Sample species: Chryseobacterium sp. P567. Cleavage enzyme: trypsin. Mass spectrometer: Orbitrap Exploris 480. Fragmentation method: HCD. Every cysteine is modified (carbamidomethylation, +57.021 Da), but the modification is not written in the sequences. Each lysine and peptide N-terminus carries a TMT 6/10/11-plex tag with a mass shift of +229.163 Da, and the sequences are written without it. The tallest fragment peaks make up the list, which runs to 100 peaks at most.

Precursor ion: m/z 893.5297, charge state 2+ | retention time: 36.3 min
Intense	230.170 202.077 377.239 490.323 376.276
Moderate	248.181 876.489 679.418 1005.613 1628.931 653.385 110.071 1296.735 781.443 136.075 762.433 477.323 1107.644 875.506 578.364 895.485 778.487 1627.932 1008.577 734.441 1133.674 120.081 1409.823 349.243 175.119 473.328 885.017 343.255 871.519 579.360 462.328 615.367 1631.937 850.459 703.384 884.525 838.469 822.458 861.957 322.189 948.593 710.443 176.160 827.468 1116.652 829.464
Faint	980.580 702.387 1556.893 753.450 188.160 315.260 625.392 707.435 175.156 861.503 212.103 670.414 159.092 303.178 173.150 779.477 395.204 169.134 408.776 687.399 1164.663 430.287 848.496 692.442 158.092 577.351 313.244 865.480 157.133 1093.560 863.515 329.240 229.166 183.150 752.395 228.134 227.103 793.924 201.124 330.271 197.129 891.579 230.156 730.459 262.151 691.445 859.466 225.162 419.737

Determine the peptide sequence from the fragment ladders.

Neutral mass 1785.045 Da (precursor m/z 893.5297, 2+).

y series from the C-terminal end, starting value H2O + H+ (19.018):
y1 376.276: +357.258 = K(+229.16)
y2 477.323: +101.047 = T
y4 679.418: +202.095 = a gap consistent with A + M, or T + T
y5 778.487: +99.069 = V
y6 891.579: +113.092 = L/I
y7 948.593: +57.014 = G
y8 1005.613: +57.020 = G
y9 1133.674: +128.061 = Q
y10 1296.735: +163.061 = Y
y11 1409.823: +113.088 = L/I
The last y ion falls 376.23 short of MH+, which corresponds to F with the terminal +229.16

b series, N-terminal end first, starting from the mass of a proton (1.007):
b1 377.239: +376.232 = F with the terminal +229.16
b2 490.323: +113.084 = L/I
b3 653.385: +163.062 = Y
b4 781.443: +128.058 = Q
b5 838.469: +57.026 = G
b6 895.485: +57.016 = G
b7 1008.577: +113.092 = L/I
b8 1107.644: +99.067 = V

The steps fix FLYQGGLV<202.095>TK, where a mass stands for residues that they leave open. L stands for leucine or isoleucine, which have the same mass.

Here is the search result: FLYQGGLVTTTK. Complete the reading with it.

Gap 202.095 -> TT (202.095)
Calculated mass 1785.044 Da; observed 1785.045 Da.

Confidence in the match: 0.99
Interpreted peaks:
120.081 imm(F)
136.075 imm(Y)
228.134 int(GGL)
230.170 whole tag
349.243 a1+
376.276 y1+
377.239 b1+
462.328 a2+
477.323 y2+
490.323 b2+
625.392 a3+
653.385 b3+
679.418 y4+
753.450 a4+
778.487 y5+
781.443 b4+
838.469 b5+
884.525 p-H2O++
885.017 p-NH3++
891.579 y6+
895.485 b6+
948.593 y7+
980.580 a7+
1005.613 y8+
1008.577 b7+
1107.644 b8+
1116.652 y9-NH3+
1133.674 y9+
1296.735 y10+
1409.823 y11+